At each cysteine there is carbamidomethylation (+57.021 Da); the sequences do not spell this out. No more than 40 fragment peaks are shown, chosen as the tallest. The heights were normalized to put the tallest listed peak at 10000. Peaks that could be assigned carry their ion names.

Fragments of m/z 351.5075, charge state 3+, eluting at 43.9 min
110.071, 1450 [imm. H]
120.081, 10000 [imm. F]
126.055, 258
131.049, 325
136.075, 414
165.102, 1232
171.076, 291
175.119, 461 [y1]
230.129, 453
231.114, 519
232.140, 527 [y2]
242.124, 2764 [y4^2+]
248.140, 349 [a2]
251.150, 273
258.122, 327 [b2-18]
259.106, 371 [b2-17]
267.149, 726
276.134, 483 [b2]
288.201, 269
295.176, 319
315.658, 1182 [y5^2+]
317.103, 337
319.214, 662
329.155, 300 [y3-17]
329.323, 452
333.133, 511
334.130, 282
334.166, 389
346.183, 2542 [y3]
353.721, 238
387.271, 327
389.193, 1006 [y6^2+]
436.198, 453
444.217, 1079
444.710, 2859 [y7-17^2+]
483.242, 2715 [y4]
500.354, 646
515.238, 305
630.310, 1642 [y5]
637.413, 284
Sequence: FQFFHNGR
Certainty: 99%
Elemental formula: C50H65N15O11; Monoisotopic mass: 1051.4988 Da; Error: +1.8 ppm; Backbone bonds with an ion: 6 of 7; Protein: Inositol hexakisphosphate kinase 2 (IP6K2, Q9UHH9); Position in protein: 290-297; Taxon: Homo sapiens; Order not shown by the fragments: F1-Q2

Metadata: Sample: Homo sapiens. The technique used to fragment the peptides was HCD.